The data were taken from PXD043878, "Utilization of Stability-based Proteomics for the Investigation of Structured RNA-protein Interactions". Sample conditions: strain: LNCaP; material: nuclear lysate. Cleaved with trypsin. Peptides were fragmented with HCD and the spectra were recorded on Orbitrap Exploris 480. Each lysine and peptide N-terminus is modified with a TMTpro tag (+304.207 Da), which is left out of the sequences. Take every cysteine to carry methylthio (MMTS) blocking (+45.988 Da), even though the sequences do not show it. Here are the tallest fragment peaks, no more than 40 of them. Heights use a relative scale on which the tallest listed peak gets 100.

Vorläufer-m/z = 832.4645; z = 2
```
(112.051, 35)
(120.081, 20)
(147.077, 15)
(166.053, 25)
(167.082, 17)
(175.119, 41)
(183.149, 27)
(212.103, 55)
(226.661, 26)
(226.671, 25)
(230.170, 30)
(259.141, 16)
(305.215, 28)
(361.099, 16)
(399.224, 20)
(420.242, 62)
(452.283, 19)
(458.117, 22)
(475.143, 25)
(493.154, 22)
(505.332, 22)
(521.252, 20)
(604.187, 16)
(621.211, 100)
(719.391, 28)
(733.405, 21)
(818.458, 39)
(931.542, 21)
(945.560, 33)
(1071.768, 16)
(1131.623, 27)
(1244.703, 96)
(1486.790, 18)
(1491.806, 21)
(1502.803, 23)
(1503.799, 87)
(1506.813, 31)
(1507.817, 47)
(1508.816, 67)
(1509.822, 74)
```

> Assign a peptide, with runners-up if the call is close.
1. DIGEVILVGGMTR (prob. 99%)

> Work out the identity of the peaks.
y12 = 1244.703, b1 = 420.242, y1 = 175.119, b5 = 818.458, y9 = 945.560, whole tag = 305.215, b4 = 719.391, y11 = 1131.623, a2 = 505.332, b6 = 931.542, y7 = 733.405, int IGEV = 399.224, y5 = 521.252, y2-NH3 = 259.141

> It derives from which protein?
Stress-70 protein, mitochondrial (HSPA9, P38646), residues 379 to 391.

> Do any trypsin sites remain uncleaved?
Count: 0.

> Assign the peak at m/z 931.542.
The ion at m/z 931.542 is b6, corresponding to the first 6 residues (DIGEVI), charge 1+.